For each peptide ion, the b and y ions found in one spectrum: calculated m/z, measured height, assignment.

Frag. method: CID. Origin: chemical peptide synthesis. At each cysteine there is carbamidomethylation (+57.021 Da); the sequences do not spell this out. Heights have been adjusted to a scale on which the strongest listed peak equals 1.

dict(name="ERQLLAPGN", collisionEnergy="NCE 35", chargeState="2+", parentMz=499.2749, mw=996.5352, msms=[(190.082,0.01,"y2"),(264.150,0.01,"b4^2"),(286.151,0.02,"b2"),(287.135,0.80,"y3"),(356.211,0.01,"b6^2"),(358.172,0.33,"y4"),(404.737,0.02,"b7^2"),(414.210,0.01,"b3"),(433.248,0.04,"b8^2"),(434.754,0.01,"y8^2"),(471.256,0.04,"y5"),(527.294,0.03,"b4"),(584.340,0.01,"y6"),(640.378,0.38,"b5"),(711.415,1.00,"b6"),(712.399,0.30,"y7"),(808.468,0.01,"b7"),(865.489,0.02,"b8"),(868.500,0.01,"y8")])

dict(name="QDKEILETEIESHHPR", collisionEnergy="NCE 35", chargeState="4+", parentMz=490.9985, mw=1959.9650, msms=[(175.119,0.03,"y1"),(205.119,0.03,"y3^2"),(244.093,0.01,"b2"),(251.119,0.01,"b4^2"),(272.172,0.10,"y2"),(273.648,0.02,"y4^2"),(292.488,0.01,"y7^3"),(307.661,0.02,"b5^2"),(317.164,0.19,"y5^2"),(364.203,0.09,"b6^2"),(369.184,0.18,"y9^3"),(372.188,0.03,"b3"),(381.686,0.04,"y6^2"),(409.231,0.13,"y3"),(412.199,0.06,"y10^3"),(428.724,0.15,"b7^2"),(438.228,0.36,"y7^2"),(449.893,0.19,"y11^3"),(479.248,0.11,"b8^2"),(487.588,0.01,"y12^3"),(501.230,0.02,"b4"),(502.749,0.23,"y8^2"),(530.602,0.01,"y13^3"),(543.769,0.03,"b9^2"),(546.290,0.03,"y4"),(553.273,1.00,"y9^2"),(573.300,0.06,"y14^3"),(596.292,0.08,"b15^3"),(600.311,0.12,"b10^2"),(611.643,0.05,"y15^3"),(614.314,0.10,"b5"),(617.794,0.55,"y10^2"),(633.322,0.03,"y5"),(664.833,0.02,"b11^2"),(674.336,0.09,"y11^2"),(708.349,0.03,"b12^2"),(727.398,0.05,"b6"),(762.364,0.02,"y6"),(795.400,0.01,"y13^2"),(845.408,0.01,"b14^2"),(856.441,0.02,"b7"),(859.447,0.01,"y14^2"),(875.448,0.01,"y7"),(957.489,0.01,"b8"),(1086.531,0.01,"b9")])

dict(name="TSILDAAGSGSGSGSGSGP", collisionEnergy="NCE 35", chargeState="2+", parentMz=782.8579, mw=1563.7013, msms=[(260.124,0.02,"y3"),(302.171,0.08,"b3"),(317.146,0.02,"y4"),(404.178,0.01,"y5"),(415.255,0.15,"b4"),(461.199,0.05,"y6"),(530.282,0.39,"b5"),(548.231,0.05,"y7"),(601.319,0.28,"b6"),(605.253,0.17,"y8"),(672.356,0.76,"b7"),(692.285,0.13,"y9"),(729.378,0.28,"b8"),(749.306,0.41,"y10"),(816.410,0.34,"b9"),(836.338,0.26,"y11"),(873.431,0.12,"b10"),(893.360,1.00,"y12"),(960.463,0.24,"b11"),(964.397,0.46,"y13"),(1017.485,0.34,"b12"),(1035.434,0.35,"y14"),(1104.517,0.12,"b13"),(1150.461,0.38,"y15"),(1161.538,0.04,"b14"),(1248.570,0.09,"b15"),(1263.545,0.15,"y16"),(1305.592,0.05,"b16"),(1376.629,0.01,"y17"),(1392.624,0.21,"b17"),(1449.645,0.15,"b18")])

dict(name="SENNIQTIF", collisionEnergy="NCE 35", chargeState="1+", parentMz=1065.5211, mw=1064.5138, msms=[(331.125,0.01,"b3"),(380.218,0.01,"y3"),(445.168,0.02,"b4"),(508.277,0.07,"y4"),(558.252,0.16,"b5"),(621.361,0.01,"y5"),(686.310,0.11,"b6"),(735.404,0.04,"y6"),(787.358,0.12,"b7"),(849.446,0.06,"y7"),(900.442,1.00,"b8"),(978.489,0.01,"y8")])

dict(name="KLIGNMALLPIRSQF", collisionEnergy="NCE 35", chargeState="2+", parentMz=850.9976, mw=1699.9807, msms=[(242.186,0.01,"b2"),(294.145,0.01,"y2"),(355.270,0.02,"b3"),(381.177,0.01,"y3"),(412.292,0.01,"b4"),(421.252,0.01,"b8^2"),(487.295,0.02,"y8^2"),(526.320,0.01,"b10^2"),(526.335,0.01,"b5"),(537.278,0.09,"y4"),(588.334,0.01,"y10^2"),(645.355,0.01,"y11^2"),(650.362,0.02,"y5"),(657.375,0.07,"b6"),(660.913,0.04,"b12^2"),(673.866,0.01,"y12^2"),(704.429,0.03,"b13^2"),(728.412,0.09,"b7"),(730.408,0.04,"y13^2"),(747.415,1.00,"y6"),(768.458,0.19,"b14^2"),(786.950,0.02,"y14^2"),(841.496,0.16,"b8"),(860.499,0.32,"y7"),(954.581,0.47,"b9"),(973.583,0.23,"y8"),(1044.620,0.26,"y9"),(1051.633,0.01,"b10"),(1164.717,0.06,"b11"),(1175.661,0.10,"y10"),(1289.703,0.05,"y11"),(1320.818,0.01,"b12"),(1346.725,0.17,"y12"),(1407.850,0.01,"b13"),(1459.809,0.11,"y13"),(1572.893,0.03,"y14")])

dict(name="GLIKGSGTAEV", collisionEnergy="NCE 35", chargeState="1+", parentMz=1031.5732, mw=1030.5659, msms=[(412.292,0.04,"b4"),(469.313,0.16,"b5"),(476.235,0.01,"y5"),(556.345,0.13,"b6"),(563.267,0.01,"y6"),(613.367,0.18,"b7"),(620.289,0.18,"y7"),(714.414,0.15,"b8"),(748.384,0.72,"y8"),(785.452,0.41,"b9"),(861.468,0.32,"y9"),(914.494,1.00,"b10"),(974.552,0.01,"y10")])

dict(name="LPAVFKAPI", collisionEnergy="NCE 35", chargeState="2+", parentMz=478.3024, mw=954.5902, msms=[(211.144,0.07,"b2"),(229.155,0.16,"y2"),(282.181,0.06,"b3"),(288.181,0.01,"y5^2"),(300.192,0.04,"y3"),(337.715,0.01,"y6^2"),(364.229,0.01,"b7^2"),(373.234,0.01,"y7^2"),(381.250,0.08,"b4"),(412.755,0.05,"b8^2"),(421.760,1.00,"y8^2"),(428.287,0.05,"y4"),(528.318,0.02,"b5"),(575.355,0.24,"y5"),(656.413,0.04,"b6"),(674.424,0.09,"y6"),(727.450,0.13,"b7"),(745.461,0.19,"y7"),(824.503,0.01,"b8"),(842.513,0.03,"y8")])